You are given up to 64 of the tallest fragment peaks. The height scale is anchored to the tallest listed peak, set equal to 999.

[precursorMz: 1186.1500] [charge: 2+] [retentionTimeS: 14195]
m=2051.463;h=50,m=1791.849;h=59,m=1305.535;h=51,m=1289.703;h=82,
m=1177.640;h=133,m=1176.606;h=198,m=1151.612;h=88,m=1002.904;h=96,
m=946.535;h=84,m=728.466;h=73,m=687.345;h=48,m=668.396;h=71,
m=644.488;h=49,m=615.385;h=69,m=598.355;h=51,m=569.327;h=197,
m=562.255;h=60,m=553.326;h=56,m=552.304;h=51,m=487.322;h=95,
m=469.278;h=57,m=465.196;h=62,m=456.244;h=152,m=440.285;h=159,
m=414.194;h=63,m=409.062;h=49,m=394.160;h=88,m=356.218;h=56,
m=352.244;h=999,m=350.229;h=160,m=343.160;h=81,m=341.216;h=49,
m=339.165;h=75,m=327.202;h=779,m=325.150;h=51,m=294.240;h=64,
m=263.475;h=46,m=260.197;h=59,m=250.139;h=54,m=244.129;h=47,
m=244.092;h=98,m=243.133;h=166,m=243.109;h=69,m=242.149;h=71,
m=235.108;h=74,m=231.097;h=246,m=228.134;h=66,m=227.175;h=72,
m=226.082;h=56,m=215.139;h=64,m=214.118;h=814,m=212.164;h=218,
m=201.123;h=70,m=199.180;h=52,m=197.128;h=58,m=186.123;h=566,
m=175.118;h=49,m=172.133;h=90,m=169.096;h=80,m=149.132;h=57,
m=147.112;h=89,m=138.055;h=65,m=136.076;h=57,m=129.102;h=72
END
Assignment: NVILEVNEAVLTESMIQNLIK with an M+1 precursor
Est. probability: 0.90
Lower-ranked matches: none close
Modified residues: none
Elemental formula: C104H180N26O34S
Backbone bonds with an ion: 12 of 20
Taxon: Homo sapiens
Matched peaks: 129.102 y1-H2O; 147.112 y1; 186.123 a2; 197.128 int LT-H2O; 199.180 int IL-CO; 214.118 b2; 215.139 int LT; 226.082 int NE-H2O; 227.175 int IL; 228.134 int NL; 231.097 int TE; 242.149 int IQ; 243.109 int QN; 243.133 int LE; 244.092 int NE; 260.197 y2; 325.150 int EVN-H2O; 327.202 b3; 341.216 int NLI; 343.160 int EVN; 356.218 int ILE; 414.194 int VNEA; 440.285 b4; 456.244 int LEVN; 469.278 int IQNL; 487.322 y4; 552.304 b5-NH3; 569.327 b5; 598.355 y5-NH3; 615.385 y5; 668.396 b6; 728.466 y6; 946.535 y8; 1177.640 b11-NH3; 1289.703 y11

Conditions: The sample was sourced from Homo sapiens. Experimental condition: material: peripheral blood mononuclear cells; treatment: inflammatory stimulation; extract: cytoplasmic protein fraction; method: Q Exactive, shotgun LC-MS/MS. Proteolysis was carried out with trypsin. Tandem mass spectra were obtained by HCD.